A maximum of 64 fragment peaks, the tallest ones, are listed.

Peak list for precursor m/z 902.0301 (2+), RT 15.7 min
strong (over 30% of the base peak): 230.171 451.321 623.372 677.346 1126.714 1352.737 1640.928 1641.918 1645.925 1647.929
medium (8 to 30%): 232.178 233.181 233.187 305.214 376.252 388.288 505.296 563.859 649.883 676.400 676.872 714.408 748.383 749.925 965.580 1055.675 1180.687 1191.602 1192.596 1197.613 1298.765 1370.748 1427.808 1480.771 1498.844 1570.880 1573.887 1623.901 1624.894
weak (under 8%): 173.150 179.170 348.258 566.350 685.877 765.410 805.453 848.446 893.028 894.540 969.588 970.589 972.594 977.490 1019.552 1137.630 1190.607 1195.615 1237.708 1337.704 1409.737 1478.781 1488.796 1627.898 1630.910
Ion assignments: 451.321 is y1 +K[TMTpro] | 566.350 is y2 +D | 623.372 is y3 +G | 1055.675 is y4 +K[TMTpro] | 1126.714 is y5 +A | 563.859 is y5(2+) | 1298.765 is y7 +GD | 649.883 is y7(2+) | 1427.808 is y8 +E | 714.408 is y8(2+) | 376.252 is b1 +[TMTpro]-A | 505.296 is b2 +E | 677.346 is b4 +GD | 748.383 is b5 +A | 1180.687 is b6 +K[TMTpro] | 1237.708 is b7 +G | 1352.737 is b8 +D | 676.872 is b8(2+) | 348.258 is a1 | 893.028 is precursor-H2O(2+) | 676.400 is internal-GDAK[TMTpro] | 305.214 is intact tag
Candidates, best first:
- [TMTpro]-AEGDAK[TMTpro]GDK[TMTpro]: 0.99
Modified residues: a TMTpro tag on the N-terminus, a TMTpro tag on K6 and a TMTpro tag on K9 | Calculated monoisotopic mass: 1802.0356 Da | Matched intensity: 44% | Bonds covered: 7 of 8 | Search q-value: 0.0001 | Protein: Non-histone chromosomal protein HMG-17 (Hmgn2, P09602) | Organism: Mus musculus | Precursor neutral mass: 1802.046 Da | Order not fixed by the main ion series: G3-D4

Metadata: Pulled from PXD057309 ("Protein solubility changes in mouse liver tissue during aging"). The sample was prepared from Mus musculus. Recorded for this sample: run type: fraction series; material: liver; fraction: 31. The proteins had been digested by trypsin. The instrument was Orbitrap Exploris 480, and the fragmentation method was HCD.